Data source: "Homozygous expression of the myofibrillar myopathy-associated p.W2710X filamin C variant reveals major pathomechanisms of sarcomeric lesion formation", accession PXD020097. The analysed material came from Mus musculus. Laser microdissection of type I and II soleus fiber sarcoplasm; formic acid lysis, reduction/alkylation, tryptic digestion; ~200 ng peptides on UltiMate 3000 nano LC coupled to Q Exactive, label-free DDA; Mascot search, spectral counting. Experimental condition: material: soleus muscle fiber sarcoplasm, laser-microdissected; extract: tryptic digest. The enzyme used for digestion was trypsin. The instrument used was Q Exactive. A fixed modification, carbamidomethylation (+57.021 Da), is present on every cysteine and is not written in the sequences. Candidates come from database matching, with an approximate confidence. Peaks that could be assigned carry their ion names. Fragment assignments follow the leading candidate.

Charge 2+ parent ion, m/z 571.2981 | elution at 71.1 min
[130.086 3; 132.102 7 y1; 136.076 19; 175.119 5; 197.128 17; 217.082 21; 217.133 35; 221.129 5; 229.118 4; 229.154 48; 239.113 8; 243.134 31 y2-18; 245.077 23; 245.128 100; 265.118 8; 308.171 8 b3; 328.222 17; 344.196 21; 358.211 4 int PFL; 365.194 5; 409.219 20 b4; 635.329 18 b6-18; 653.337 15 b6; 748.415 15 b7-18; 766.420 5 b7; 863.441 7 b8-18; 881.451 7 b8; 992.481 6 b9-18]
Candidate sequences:
- LGHTPFLDEL	confident
PTMs: none
Molecular formula: C53H80N12O16
Monoisotopic mass: 1140.5815 Da
Matched intensity: 30%
Cleavages seen: 6 of 9
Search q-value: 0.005
Protein match: Cytochrome b-c1 complex subunit 2, mitochondrial (Uqcrc2, Q9DB77)
Protein positions: 444-453
Protein's organism: Mus musculus
Measured neutral mass: 1140.582 Da